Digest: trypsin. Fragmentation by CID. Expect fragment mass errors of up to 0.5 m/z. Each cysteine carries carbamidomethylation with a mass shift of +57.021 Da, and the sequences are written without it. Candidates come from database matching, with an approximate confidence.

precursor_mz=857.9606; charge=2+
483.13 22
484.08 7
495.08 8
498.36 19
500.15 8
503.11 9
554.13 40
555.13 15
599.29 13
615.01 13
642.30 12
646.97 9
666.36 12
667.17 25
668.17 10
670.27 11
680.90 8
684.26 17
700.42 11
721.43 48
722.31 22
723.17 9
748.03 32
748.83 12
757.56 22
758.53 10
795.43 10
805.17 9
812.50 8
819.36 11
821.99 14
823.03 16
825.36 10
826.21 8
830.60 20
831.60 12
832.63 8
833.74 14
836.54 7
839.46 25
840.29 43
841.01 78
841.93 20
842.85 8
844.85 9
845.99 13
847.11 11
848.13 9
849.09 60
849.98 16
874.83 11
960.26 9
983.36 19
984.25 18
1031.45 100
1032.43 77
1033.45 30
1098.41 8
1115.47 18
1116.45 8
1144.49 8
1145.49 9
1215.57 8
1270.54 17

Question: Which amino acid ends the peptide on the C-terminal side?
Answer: It is arginine (R).

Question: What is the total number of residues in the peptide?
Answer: Peptide length = 15 residues.

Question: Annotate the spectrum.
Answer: 483.13 b4-NH3, 484.08 b4-NH3 isotope, 498.36 y4, 500.15 b4, 554.13 b5-NH3, 555.13 b5-NH3 isotope, 599.29 y5, 666.36 b6-H2O, 667.17 b6-NH3, 668.17 b6-NH3 isotope, 670.27 y6, 684.26 b6, 849.09 p-H2O^2+, 1031.45 y9, 1032.43 y9 isotope, 1098.41 b10-H2O, 1144.49 y10, 1215.57 y11

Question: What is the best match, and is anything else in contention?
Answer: QQQDALPTYATPILR [0.99]